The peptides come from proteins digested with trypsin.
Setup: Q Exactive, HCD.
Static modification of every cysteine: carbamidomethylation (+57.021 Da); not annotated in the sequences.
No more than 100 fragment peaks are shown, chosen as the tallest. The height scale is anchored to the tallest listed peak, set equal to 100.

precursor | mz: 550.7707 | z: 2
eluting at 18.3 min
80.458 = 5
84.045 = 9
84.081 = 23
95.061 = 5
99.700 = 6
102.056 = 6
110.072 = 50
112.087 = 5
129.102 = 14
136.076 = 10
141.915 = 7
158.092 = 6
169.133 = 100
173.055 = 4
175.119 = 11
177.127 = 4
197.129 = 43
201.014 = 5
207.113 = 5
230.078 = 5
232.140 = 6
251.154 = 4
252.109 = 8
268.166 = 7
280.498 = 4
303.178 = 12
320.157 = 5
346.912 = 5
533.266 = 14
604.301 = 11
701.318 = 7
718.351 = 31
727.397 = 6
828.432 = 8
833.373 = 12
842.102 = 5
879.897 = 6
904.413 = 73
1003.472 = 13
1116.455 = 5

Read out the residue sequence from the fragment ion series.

From precursor m/z 550.7707 and charge 2+, the neutral mass comes to 1099.527 Da.

Reading the y ions from the C-terminus, with water plus a proton (19.018) as the start:
y1 175.119: +156.101 = R
y2 232.140: +57.021 = G
y3 303.178: +71.038 = A
y5 533.266: +230.088 = a gap (could be E + T, in either order)
y6 604.301: +71.035 = A
y7 718.351: +114.050 = N
y8 833.373: +115.022 = D
y9 904.413: +71.040 = A
y10 1003.472: +99.059 = V
Remaining mass between the last y ion and MH+: 97.06 = P

The b ladder begins at 1.007 (a proton) and is read from the N-terminus:
b2 197.129: +196.122 = a gap (could be P + V, in either order)
b3 268.166: +71.037 = A

The steps fix PVADNA[230.088 Da]AGR, where a mass stands for residues that they leave open.

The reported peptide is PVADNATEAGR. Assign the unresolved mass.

TE accounts for the 230.088 gap (calc. 230.090).
Peptide mass: 1099.526 Da (calculated).

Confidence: 99%
Assignments:
ion	m/z
y1	175.12
y2	232.14
y3	303.18
y5	533.27
y6	604.30
y7	718.35
y8	833.37
y9	904.41
y10	1003.47
b2	197.13
b3	268.17
y1-NH3	158.09
y7-NH3	701.32
a2	169.13
internal DN	230.08
immonium E-H2O	84.05
immonium E	102.06
immonium R-NH3	112.09